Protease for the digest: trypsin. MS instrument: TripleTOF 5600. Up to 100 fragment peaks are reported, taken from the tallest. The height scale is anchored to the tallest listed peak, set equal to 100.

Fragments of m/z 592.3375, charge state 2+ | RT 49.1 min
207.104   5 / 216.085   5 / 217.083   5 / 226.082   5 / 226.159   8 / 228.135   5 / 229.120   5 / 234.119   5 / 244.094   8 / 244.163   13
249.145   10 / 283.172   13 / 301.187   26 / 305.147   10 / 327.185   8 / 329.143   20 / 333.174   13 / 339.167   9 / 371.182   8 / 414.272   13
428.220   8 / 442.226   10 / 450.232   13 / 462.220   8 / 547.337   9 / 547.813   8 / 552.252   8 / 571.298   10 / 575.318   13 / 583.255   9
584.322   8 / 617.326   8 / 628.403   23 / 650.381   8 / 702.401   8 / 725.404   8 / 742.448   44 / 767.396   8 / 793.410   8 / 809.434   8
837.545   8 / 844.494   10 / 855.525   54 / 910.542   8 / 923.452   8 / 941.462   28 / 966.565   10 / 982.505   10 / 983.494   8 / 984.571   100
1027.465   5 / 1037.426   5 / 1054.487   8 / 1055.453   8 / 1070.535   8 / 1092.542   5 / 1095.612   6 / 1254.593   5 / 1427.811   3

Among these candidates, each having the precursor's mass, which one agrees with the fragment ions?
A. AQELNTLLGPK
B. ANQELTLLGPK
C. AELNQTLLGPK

A, that is, AQELNTLLGPK. Match counts for b and y ions: 9 for A, 4 for B and 5 for C.

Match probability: 99%
Ion assignments:
y9	984.571
y8	855.525
y7	742.448
y3	301.187
y6	628.403
b3	329.143
y2	244.163
y4	414.272
y9-H2O	966.565
b4	442.226
y10-H2O++	547.813
y10-NH3	1095.612
int. LN	228.135